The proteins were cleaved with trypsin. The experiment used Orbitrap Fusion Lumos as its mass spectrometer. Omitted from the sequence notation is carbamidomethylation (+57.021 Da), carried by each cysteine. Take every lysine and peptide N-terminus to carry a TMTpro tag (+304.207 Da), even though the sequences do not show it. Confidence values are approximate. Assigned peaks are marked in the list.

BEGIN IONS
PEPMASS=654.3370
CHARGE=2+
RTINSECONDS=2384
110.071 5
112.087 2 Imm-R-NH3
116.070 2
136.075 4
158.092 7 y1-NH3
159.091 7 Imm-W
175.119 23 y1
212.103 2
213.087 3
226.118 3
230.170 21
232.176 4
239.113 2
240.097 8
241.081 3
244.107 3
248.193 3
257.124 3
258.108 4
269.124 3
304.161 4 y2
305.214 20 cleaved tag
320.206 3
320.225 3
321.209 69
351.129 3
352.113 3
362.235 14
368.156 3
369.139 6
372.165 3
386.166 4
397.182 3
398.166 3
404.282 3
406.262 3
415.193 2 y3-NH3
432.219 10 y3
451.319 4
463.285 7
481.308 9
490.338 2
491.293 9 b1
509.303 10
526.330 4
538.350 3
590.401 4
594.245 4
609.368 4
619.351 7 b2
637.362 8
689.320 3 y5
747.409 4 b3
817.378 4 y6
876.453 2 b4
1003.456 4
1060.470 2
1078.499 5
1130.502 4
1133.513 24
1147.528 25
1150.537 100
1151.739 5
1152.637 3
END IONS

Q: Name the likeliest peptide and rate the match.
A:
1. WQQEQER - 99%

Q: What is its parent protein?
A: LIM and calponin homology domains-containing protein 1 (Limch1, Q3UH68), residues 780 to 786.

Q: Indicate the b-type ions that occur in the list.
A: b1, b2, b3 and b4.